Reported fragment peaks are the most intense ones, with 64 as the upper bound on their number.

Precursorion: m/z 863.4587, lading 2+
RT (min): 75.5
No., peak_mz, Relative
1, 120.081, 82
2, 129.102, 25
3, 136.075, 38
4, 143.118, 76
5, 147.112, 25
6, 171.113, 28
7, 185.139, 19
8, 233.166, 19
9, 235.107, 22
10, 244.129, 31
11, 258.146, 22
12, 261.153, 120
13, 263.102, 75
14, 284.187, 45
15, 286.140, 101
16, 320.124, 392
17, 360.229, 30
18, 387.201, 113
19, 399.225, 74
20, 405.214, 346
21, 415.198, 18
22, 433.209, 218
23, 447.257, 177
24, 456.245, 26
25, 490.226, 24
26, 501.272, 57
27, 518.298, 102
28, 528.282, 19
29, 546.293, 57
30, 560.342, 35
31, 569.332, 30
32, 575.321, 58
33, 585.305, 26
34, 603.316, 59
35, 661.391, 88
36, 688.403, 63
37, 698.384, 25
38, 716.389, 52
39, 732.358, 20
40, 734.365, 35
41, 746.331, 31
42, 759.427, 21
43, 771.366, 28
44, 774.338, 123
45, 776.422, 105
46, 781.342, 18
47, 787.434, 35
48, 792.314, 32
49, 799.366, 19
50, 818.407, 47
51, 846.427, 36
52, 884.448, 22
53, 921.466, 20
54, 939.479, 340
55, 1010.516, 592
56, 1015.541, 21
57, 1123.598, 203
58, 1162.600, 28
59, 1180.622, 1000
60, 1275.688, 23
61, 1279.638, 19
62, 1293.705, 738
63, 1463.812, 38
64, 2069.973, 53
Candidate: FDGILGLAYDTISVNK, confident, 99%
Elemental formula: C79H124N18O25
Calculated monoisotopic mass: 1724.8985 Da
Precursor error: +2.5 ppm
Backbone bonds with an ion: 14 of 15
Observed mass: 1724.903 Da
Marked peaks:
immonium F: 120.08
y1-H2O: 129.10
immonium Y: 136.08
internal GI-CO: 143.12
y1: 147.11
internal GI: 171.11
a2: 235.11
y2-NH3: 244.13
y2: 261.15
b2: 263.10
internal DGI: 286.14
b3: 320.12
y3: 360.23
internal DGIL: 399.23
a4: 405.21
b4-H2O: 415.20
b4: 433.21
y4: 447.26
a5: 518.30
b5-H2O: 528.28
b5: 546.29
y5: 560.34
a6: 575.32
b6-H2O: 585.31
b6: 603.32
y6: 661.39
b7-H2O: 698.38
y7: 776.42
b8: 787.43
y8-H2O: 921.47
y8: 939.48
y9: 1010.52
y10: 1123.60
y11-H2O: 1162.60
y11: 1180.62
y12-H2O: 1275.69
y12: 1293.71
y14: 1463.81

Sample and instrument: Digestion: trypsin.